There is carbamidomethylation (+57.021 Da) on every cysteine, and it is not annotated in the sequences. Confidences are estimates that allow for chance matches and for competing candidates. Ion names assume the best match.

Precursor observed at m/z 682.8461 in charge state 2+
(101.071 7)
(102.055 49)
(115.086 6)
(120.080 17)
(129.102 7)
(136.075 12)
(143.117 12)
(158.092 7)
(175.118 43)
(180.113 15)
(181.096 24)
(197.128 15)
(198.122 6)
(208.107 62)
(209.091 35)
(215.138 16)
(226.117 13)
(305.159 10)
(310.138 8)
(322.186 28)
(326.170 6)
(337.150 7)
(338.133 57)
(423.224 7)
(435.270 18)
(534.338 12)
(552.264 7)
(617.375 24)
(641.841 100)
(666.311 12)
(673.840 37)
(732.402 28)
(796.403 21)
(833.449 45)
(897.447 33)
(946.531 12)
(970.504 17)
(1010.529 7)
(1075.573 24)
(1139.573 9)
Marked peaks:
ion	m/z
y(1)	175.118
y(2)	322.186
y(3)	435.270
y(4)	534.338
y(6)	796.403
y(7)	897.447
y(8)	1010.529
y(9)	1139.573
b(2)	226.117
y(1)-NH3	158.092
y(2)-NH3	305.159
y(5)-CH4SO	617.375
y(6)-CH4SO	732.402
y(7)-CH4SO	833.449
y(8)-CH4SO	946.531
y(9)-CH4SO	1075.573
b(2)-H2O	208.107
b(2)-NH3	209.091
b(3)-H2O	337.150
b(3)-NH3	338.133
b(5)-NH3	552.264
b(6)-H2O	666.311
a(1)	101.071
a(2)	198.122
precursor-H2O(2+)	673.840
internal LT-H2O	197.128
internal LT	215.138
immonium E	102.055
immonium F	120.080
Likeliest peptide: QPELTDM[+15.9949]VIFR
Confidence: 99%
Also possible: none
Modified residues: oxidation on M7
Molecular formula: C60H97N15O19S
Calculated monoisotopic mass: 1363.6806 Da
Share of listed intensity explained: 75%
Bond coverage: 8 of 10
Order not fixed by the main ion series: Q1-P2, D6-M7

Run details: Digest: trypsin. Setup: Q Exactive HF, HCD.